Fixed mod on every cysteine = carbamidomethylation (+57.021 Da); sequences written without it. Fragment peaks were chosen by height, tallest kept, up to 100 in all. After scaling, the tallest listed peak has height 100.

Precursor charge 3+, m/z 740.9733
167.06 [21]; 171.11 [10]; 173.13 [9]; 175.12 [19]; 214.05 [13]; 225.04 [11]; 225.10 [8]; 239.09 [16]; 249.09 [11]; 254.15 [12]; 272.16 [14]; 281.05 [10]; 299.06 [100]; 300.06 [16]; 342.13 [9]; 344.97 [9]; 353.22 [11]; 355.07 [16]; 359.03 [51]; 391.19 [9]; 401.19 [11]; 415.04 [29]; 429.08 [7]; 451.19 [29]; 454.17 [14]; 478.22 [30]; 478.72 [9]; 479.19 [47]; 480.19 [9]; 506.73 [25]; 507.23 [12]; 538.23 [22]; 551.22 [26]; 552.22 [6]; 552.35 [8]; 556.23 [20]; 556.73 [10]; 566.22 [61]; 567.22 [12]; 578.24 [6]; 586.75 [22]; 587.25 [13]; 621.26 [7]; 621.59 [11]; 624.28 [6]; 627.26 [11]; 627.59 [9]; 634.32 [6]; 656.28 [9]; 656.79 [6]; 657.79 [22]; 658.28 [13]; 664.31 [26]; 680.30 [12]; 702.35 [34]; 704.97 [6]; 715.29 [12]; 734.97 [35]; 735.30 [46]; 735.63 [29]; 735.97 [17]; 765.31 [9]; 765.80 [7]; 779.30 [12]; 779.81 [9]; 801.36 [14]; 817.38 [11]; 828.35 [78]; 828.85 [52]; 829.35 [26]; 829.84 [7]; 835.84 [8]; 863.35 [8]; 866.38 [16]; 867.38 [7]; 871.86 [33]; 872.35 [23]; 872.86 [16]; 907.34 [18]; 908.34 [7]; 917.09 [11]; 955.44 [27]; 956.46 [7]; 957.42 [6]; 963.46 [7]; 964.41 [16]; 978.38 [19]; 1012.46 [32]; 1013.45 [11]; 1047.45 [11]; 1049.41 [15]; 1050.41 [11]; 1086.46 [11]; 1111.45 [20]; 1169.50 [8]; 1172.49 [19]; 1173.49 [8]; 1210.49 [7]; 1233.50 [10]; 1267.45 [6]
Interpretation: NGCFWSLFCM[Oxidation]EAHNEFR
Certainty: fairly high, 95%
Alternative assignments: none close
Molecular formula: C97H133N27O28S3
Precursor error: +0.2 ppm
Bond coverage: 9 of 16
Observed mass: 2219.898 Da
Explained peaks: y1 +R 175.12 | y3 +EF 451.19 | y5 +HN 702.35 | y8 +M[Oxidation]EA 1049.41 | y11^2+ +LFC 735.63 | y12^2+ +S 779.30 | y13^2+ +W 871.86 | b4 479.19 | b8 1012.46 | b8^2+ 506.73 | b9 +C 1172.49 | b9^2+ 586.75 | b13^2+ 828.85 | prec-H2O^3+ 734.97 | b4 isotope 480.19 | b8 isotope 1013.45 | y8 isotope 1050.41 | b9 isotope 1173.49

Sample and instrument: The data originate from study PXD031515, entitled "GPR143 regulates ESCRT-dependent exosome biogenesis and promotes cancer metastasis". The sample was taken from Homo sapiens. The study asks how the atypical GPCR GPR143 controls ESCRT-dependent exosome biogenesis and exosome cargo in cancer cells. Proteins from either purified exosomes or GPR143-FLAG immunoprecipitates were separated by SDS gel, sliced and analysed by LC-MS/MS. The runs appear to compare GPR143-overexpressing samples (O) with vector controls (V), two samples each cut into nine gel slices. Mass spectrometer used: Q Exactive. Fragments were measured at unit resolution, so match them within 0.5 m/z.